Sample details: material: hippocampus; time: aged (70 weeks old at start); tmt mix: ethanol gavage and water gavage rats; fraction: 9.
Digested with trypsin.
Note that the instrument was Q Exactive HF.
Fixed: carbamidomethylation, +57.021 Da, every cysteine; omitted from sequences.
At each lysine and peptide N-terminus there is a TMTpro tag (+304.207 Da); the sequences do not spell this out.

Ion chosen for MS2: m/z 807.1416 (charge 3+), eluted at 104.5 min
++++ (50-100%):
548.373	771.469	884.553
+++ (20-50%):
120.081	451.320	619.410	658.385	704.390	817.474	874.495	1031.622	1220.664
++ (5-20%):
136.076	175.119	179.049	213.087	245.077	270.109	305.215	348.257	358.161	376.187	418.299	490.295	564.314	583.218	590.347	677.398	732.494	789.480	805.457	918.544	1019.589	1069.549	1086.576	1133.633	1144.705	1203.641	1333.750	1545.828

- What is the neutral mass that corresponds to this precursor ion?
  2418.403 Da, which is the difference m/z − 1.00728 multiplied by 3.

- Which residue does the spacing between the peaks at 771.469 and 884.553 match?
  The gap comes to 113.084. The residue that fits is leucine or isoleucine (L/I), residue mass 113.084.

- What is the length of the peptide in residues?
  17 residues long.

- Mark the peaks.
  {"y1 +K": 451.320, "y2 +P": 548.373, "y3 +A": 619.410, "y4 +I": 732.494, "b2 +NA": 490.295, "b4 +PA": 658.385, "b5 +I": 771.469, "b6 +I": 884.553, "b7 +F": 1031.622, "b8 +I": 1144.705, "int DE": 245.077, "int IDE": 358.161, "int FID": 376.187, "imm. F": 120.081, "tag ion": 305.215}

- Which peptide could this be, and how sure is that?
  NAPAIIFIDELDAIAPK
Chance of being right: 99%

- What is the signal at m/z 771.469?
  mz=771.469; ion=b5; description=the first 5 residues (NAPAI), charge 1+

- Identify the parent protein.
  Transitional endoplasmic reticulum ATPase (Vcp, P46462), residues 296 to 312.

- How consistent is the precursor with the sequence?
  Expected m/z 807.1413; deviation +0.4 ppm.